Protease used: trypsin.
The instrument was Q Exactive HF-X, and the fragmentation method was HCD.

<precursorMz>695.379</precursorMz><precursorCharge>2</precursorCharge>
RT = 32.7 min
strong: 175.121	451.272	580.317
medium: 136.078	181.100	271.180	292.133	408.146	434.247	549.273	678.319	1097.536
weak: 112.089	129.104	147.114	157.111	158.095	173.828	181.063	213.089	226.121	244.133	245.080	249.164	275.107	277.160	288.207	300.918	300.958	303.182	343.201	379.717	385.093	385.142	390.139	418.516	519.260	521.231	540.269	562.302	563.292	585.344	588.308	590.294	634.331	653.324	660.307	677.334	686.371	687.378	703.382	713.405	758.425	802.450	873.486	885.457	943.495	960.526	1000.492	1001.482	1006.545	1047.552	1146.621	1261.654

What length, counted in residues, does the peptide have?
Residue count: 14.

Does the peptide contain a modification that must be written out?
No, none to report.

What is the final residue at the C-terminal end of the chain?
Arginine, symbol R.

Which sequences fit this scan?
KDVSSAVIATDAGR
Estimated probability: 0.99

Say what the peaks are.
y1 (175.121), y3 (303.182), y5 (519.260), y6 (590.294), y7 (703.382), y8 (802.450), y9 (873.486), y10 (960.526), y11 (1047.552), y12 (1146.621), y13 (1261.654), b2 (244.133), b3 (343.201), b6 (588.308), b7 (687.378), y1-H2O (157.111), y1-NH3 (158.095), y10-NH3 (943.495), b2-H2O (226.121), precursor-H2O^2+ (686.371), imm(R-NH3) (112.089)

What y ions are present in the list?
y1, y3, y5, y6, y7, y8, y9, y10, y11, y12 and y13.

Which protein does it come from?
DNA topoisomerase (RAK27_06545, A0AAW9JPC2, Carnobacterium maltaromaticum), residues 94 to 107.

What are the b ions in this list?
b2, b3, b6 and b7.